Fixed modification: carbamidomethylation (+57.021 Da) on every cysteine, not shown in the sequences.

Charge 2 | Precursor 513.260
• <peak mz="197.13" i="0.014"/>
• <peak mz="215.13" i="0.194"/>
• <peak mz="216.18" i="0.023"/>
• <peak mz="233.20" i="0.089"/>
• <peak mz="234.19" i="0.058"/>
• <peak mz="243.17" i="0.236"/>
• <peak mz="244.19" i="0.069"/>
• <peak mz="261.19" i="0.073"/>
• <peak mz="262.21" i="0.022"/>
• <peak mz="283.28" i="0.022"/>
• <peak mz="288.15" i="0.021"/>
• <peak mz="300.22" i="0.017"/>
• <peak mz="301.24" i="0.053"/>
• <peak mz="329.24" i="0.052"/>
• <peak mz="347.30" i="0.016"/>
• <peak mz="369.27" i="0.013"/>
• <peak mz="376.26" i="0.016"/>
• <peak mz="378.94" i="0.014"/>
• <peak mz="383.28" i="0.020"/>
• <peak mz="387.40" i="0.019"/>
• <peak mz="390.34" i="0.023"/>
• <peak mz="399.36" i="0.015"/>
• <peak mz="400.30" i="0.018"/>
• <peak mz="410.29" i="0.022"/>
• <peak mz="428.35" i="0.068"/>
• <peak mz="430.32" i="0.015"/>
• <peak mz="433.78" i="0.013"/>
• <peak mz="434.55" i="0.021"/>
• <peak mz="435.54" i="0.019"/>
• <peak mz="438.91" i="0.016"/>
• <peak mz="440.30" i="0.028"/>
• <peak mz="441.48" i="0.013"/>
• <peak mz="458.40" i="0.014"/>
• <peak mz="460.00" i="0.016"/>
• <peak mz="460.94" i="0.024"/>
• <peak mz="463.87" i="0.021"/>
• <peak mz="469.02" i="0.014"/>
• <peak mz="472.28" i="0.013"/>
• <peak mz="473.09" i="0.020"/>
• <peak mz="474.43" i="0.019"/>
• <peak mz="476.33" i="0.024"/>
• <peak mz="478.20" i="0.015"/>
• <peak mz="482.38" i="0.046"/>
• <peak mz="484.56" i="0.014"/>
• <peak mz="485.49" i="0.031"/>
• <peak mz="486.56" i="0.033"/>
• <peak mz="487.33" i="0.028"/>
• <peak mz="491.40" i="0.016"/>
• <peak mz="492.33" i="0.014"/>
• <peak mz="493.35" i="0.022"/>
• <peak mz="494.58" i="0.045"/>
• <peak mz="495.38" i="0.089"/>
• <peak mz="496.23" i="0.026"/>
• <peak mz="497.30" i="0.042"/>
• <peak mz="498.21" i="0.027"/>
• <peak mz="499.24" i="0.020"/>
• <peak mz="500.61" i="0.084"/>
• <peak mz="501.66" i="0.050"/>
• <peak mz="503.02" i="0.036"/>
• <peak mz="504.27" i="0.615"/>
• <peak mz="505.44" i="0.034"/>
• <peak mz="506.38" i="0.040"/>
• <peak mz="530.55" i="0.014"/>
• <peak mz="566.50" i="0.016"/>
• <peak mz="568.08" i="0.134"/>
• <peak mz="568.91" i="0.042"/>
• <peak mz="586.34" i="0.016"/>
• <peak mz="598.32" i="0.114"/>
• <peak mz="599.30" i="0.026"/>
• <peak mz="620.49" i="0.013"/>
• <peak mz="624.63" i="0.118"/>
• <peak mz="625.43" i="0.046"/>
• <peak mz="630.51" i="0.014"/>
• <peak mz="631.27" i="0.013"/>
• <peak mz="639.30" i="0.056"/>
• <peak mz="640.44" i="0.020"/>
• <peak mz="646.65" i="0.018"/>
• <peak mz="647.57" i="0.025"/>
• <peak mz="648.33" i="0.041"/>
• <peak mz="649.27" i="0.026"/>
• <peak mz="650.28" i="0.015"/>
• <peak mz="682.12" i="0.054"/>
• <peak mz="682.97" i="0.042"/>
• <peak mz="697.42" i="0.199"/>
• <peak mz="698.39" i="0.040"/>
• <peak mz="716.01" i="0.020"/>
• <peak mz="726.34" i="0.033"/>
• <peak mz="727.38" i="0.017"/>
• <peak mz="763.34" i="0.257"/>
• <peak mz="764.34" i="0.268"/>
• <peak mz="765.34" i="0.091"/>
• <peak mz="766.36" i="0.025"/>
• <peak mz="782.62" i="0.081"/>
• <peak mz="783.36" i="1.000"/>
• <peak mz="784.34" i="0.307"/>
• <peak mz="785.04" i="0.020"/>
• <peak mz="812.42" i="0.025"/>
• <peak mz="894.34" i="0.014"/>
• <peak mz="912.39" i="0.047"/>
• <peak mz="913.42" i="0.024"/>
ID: LEGSYESLK, probability 99%
Explained intensity: 43% | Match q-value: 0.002 | Observed mass: 1024.505 Da
Peak identities:
215.13	a2
243.17	b2
329.24	y3-H2O
476.33	y4
504.27	p-H2O++
639.30	y5
640.44	y5 isotope
726.34	y6
727.38	y6 isotope
783.36	y7
784.34	y7 isotope
912.39	y8
913.42	y8 isotope

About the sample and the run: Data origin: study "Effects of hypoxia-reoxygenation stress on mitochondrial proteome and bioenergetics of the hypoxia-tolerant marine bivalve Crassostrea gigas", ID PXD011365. The sample under study is from Magallana gigas. Protein cleavage by trypsin. Fragment m/z values are accurate only to about 0.5.